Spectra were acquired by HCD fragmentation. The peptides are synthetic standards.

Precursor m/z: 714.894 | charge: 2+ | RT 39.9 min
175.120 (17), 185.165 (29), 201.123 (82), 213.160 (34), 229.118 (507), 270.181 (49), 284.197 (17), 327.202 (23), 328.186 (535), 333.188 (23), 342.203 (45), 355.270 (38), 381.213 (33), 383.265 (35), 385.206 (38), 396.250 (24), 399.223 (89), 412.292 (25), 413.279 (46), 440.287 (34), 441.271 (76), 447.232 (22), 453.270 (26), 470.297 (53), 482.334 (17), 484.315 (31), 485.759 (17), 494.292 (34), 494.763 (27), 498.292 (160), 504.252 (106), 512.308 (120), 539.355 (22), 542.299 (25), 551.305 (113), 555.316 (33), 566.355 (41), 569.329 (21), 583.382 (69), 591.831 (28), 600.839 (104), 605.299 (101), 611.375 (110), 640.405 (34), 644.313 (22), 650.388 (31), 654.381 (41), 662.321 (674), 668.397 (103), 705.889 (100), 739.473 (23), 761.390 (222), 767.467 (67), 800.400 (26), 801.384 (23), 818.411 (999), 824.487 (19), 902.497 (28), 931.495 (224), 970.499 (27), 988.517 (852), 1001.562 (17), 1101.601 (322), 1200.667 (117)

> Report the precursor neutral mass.
The calculation (m/z − 1.00728) × 2 returns 1427.773 Da.

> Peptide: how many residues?
15 residues in total.

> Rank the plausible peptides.
VEVLGLGVGTGNGTR (near certain, 99%)

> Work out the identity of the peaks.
[(175.120, "y1"), (185.165, "internal-VL-28"), (201.123, "a2"), (213.160, "internal-VL"), (229.118, "b2"), (270.181, "internal-VLG"), (284.197, "internal-LGL"), (327.202, "internal-GLGV"), (328.186, "b3"), (333.188, "y3"), (342.203, "internal-EVL"), (383.265, "internal-VLGL"), (399.223, "internal-EVLG"), (441.271, "b4"), (447.232, "y4"), (470.297, "a5"), (485.759, "y11-18^2"), (494.763, "y11^2"), (498.292, "b5"), (504.252, "y5"), (542.299, "y12-18^2"), (551.305, "y12^2"), (583.382, "a6"), (591.831, "y13-18^2"), (600.839, "y13^2"), (605.299, "y6"), (611.375, "b6"), (640.405, "a7"), (644.313, "y7-18"), (650.388, "b7-18"), (662.321, "y7"), (668.397, "b7"), (705.889, "precursor-18^2"), (739.473, "a8"), (761.390, "y8"), (767.467, "b8"), (800.400, "y9-18"), (801.384, "y9-17"), (818.411, "y9"), (824.487, "b9"), (931.495, "y10"), (970.499, "y11-18"), (988.517, "y11"), (1101.601, "y12"), (1200.667, "y13")]

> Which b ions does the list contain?
b2, b3, b4, b5, b6, b7, b8 and b9.

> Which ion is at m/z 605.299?
Peak at m/z 605.299, assigned y6: the last 6 residues (TGNGTR), charge 1+.

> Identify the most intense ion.
Peak at m/z 818.411, assigned y9: the last 9 residues (GVGTGNGTR), charge 1+.